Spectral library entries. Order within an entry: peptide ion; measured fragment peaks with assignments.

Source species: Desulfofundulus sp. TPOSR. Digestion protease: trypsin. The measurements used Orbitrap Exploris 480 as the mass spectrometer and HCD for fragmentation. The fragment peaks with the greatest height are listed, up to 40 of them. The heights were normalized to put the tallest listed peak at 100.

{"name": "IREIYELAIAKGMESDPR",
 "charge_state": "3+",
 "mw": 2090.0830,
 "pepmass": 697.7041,
 "data": [[272.173, 100, "y2"], [910.471, 41, "b16²⁺"], [129.103, 23], [988.549, 18, "b8"], [1172.674, 14, "b10"], [136.076, 14, "imm. Y"], [1101.634, 13, "b9"], [1125.622, 12], [791.335, 12, "y7"], [366.131, 9], [175.119, 8, "y1"], [813.943, 8], [804.426, 7, "b6"], [917.514, 7, "b7"], [200.140, 7, "internal-AK"], [648.266, 6], [486.293, 6], [502.268, 6], [679.400, 5, "b12²⁺"], [919.431, 5, "y8"], [990.459, 4, "y9"], [901.951, 4, "b16-NH3²⁺"], [719.309, 4], [659.692, 4], [212.105, 4], [901.470, 4, "b16-H2O²⁺"], [110.072, 4], [855.454, 4], [798.913, 3], [787.425, 3], [348.121, 3, "internal-MES"], [742.374, 3], [940.504, 3], [1073.634, 3, "a9"], [437.208, 3], [355.201, 3], [834.425, 3], [858.464, 3], [692.037, 3, "parent-NH3³⁺"], [1272.681, 3]]}
Probability: 0.99

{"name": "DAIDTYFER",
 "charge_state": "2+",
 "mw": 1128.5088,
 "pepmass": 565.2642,
 "data": [[459.241, 100], [917.474, 82], [830.372, 61, "y6"], [820.420, 55], [519.273, 45], [632.358, 39], [185.166, 37], [715.346, 29, "y5"], [155.082, 28], [763.400, 23], [175.120, 22, "y1"], [286.123, 21], [159.078, 16, "a2"], [344.217, 15], [388.230, 15], [943.461, 14, "y7"], [120.081, 14, "imm. F"], [187.072, 13, "b2"], [213.160, 11], [614.289, 11], [129.103, 11], [136.076, 10, "imm. Y"], [767.410, 10], [556.321, 9], [371.214, 9], [399.209, 9], [451.232, 8, "y3"], [711.090, 7], [812.364, 7, "y6-H2O"], [531.327, 7], [104.054, 6], [235.109, 6], [954.546, 6], [214.120, 5], [530.247, 5], [317.195, 5], [201.124, 5], [711.409, 5], [127.088, 5], [101.944, 5]]}
Probability: 0.99

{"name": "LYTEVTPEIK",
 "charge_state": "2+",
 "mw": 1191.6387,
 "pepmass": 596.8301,
 "data": [[136.076, 100, "imm. Y"], [916.503, 96, "y8"], [249.161, 73, "a2"], [129.103, 62, "y1-H2O"], [486.293, 54, "y4"], [681.389, 46], [173.093, 43], [201.088, 38], [763.385, 32], [185.166, 31], [587.342, 28, "y5"], [686.417, 28, "y6"], [794.476, 28], [277.156, 27, "b2"], [724.854, 26], [737.931, 26], [147.113, 24, "y1"], [803.447, 23], [926.464, 22], [871.532, 22], [815.456, 22, "y7"], [947.450, 19], [730.418, 16], [523.255, 16], [588.331, 16], [692.350, 15], [102.055, 15, "imm. E"], [199.182, 15], [175.120, 15], [792.458, 14], [260.199, 14, "y2"], [785.437, 13], [522.760, 13], [231.100, 13, "internal-TE"], [130.087, 13, "y1-NH3"], [587.820, 13, "parent-H2O²⁺"], [436.268, 13], [531.286, 13, "y9-H2O²⁺"], [265.120, 13, "internal-YT"], [651.352, 12]]}
Probability: 0.99